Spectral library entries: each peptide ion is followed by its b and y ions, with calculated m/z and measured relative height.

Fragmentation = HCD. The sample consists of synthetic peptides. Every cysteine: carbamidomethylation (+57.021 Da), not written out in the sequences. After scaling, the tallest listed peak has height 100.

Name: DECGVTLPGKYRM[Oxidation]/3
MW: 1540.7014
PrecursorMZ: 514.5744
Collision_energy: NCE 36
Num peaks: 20
166.0532 4 y_1
245.0768 34 b_2
307.1600 2 y_4++
322.1544 2 y_2
335.6707 2 y_5++
384.1971 100 y_6++
405.1075 7 b_3
440.7391 12 y_7++
462.1289 2 b_4
485.2177 8 y_3
491.2629 17 y_8++
540.7972 6 y_9++
561.1973 1 b_5
569.3079 25 y_10++
613.3126 3 y_4
649.3232 20 y_11++
670.3341 15 y_5
767.3868 81 y_6
880.4709 6 y_7
981.5186 9 y_8

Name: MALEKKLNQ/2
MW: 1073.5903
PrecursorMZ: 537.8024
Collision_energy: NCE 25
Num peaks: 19
147.0764 29 y_1
203.0849 57 b_2
261.1194 15 y_2
316.1689 22 b_3
374.2034 4 y_3
380.2216 3 y_6++
436.7636 100 y_7++
445.2115 14 b_4
464.7679 15 b_8++
472.2822 52 y_8++
502.2984 17 y_4
573.3065 4 b_5
630.3933 38 y_5
701.4014 9 b_6
759.4359 52 y_6
814.4855 15 b_7
872.5200 50 y_7
928.5284 25 b_8
943.5571 26 y_8

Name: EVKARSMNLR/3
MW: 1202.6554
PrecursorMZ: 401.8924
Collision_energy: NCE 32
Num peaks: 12
175.1190 17 y_1
229.1183 1 b_2
288.2030 5 y_2
388.7134 11 y_6++
401.7156 1 b_7++
402.2459 16 y_3
424.2320 93 y_7++
488.2794 100 y_8++
515.2791 1 b_9++
533.2864 4 y_4
537.8137 11 y_9++
620.3185 12 y_5